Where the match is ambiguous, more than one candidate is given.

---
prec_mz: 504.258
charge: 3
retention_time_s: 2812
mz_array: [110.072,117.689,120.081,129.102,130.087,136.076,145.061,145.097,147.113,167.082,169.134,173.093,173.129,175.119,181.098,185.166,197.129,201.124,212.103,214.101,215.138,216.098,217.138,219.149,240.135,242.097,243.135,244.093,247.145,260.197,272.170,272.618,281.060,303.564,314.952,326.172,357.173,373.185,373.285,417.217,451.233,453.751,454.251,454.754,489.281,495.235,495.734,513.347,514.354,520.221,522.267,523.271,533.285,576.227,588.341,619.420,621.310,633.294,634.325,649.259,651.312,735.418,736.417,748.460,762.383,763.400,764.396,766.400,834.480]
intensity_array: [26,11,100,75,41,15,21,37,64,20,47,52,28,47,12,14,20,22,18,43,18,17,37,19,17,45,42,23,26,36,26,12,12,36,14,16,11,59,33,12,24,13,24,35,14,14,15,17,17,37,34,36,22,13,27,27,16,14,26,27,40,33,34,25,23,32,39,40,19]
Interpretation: RTDM[Oxidation]ENEFVIIK (very high, 99%)
Mods: oxidation on M4 | Formula: C65H107N17O22S | Neutral mass: 1509.752 Da
Fragment annotation:
mz,ion
120.081,Imm-F
129.102,y1-H2O
147.113,y1
373.185,b3
130.087,y1-NH3
520.221,b4
260.197,y2
373.285,y3
619.420,y5
649.259,b5
748.460,y6

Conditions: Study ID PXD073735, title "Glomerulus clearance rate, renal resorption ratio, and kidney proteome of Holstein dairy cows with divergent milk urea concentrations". The sample was prepared from Bos taurus. Conditions of this sample: strain: German Holstein; material: kidney cortex and medulla; medium: total mixed ration, 15% crude protein. Proteins were proteolysed with trypsin. Spectra from Q Exactive HF.